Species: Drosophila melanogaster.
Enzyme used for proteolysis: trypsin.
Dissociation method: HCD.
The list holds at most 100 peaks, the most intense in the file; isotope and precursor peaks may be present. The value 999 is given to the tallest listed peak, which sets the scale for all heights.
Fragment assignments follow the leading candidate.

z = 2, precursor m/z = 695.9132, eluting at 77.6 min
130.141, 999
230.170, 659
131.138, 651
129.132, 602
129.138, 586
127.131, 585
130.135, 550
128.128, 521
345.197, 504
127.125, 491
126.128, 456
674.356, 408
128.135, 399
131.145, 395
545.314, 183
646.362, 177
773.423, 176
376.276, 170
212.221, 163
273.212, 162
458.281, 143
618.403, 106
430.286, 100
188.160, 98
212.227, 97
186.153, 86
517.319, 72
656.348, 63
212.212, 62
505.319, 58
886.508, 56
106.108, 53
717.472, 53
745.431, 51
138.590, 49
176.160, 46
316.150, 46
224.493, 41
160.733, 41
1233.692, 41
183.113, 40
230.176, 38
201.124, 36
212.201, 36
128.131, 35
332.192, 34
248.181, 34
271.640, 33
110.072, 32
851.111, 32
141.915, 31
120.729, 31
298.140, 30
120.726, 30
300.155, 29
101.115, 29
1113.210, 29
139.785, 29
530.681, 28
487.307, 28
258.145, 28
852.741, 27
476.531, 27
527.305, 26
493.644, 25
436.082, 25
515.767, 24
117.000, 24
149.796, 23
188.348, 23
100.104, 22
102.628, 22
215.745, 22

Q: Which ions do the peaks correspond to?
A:
- 376.276: y1 +K[TMT6plex]
- 505.319: y2 +E
- 618.403: y3 +L
- 717.472: y4 +V
- 345.197: b1 +[TMT6plex]-D
- 458.281: b2 +L
- 545.314: b3 +S
- 674.356: b4 +E
- 773.423: b5 +V
- 886.508: b6 +L
- 487.307: y2-H2O
- 527.305: b3-H2O
- 656.348: b4-H2O
- 430.286: a2
- 517.319: a3
- 646.362: a4
- 745.431: a5
- 183.113: internal-LS-H2O
- 201.124: internal-LS
- 298.140: internal-SEV-H2O
- 316.150: internal-SEV
- 230.170: tag ion
- 126.128: reporter ion
- 127.125: reporter ion
- 127.131: reporter ion
- 128.128: reporter ion
- 128.131: reporter ion
- 128.135: reporter ion
- 129.132: reporter ion
- 129.138: reporter ion
- 130.135: reporter ion
- 130.141: reporter ion
- 131.138: reporter ion
- 131.145: reporter ion

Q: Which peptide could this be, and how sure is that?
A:
- [TMT6plex]-DLSEVLEK[TMT6plex] (firm, 99%)

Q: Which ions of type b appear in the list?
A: b1, b2, b3, b4, b5 and b6.

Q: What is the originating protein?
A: Prolyl endopeptidase (Dmel\CG5355, Q9VKW5), residues 209 to 216 (not unique: other genes encoding it, 1).

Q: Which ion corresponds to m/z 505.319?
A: m/z: 505.319 | Ion: y2 | Description: the last 2 residues (EK), charge 1+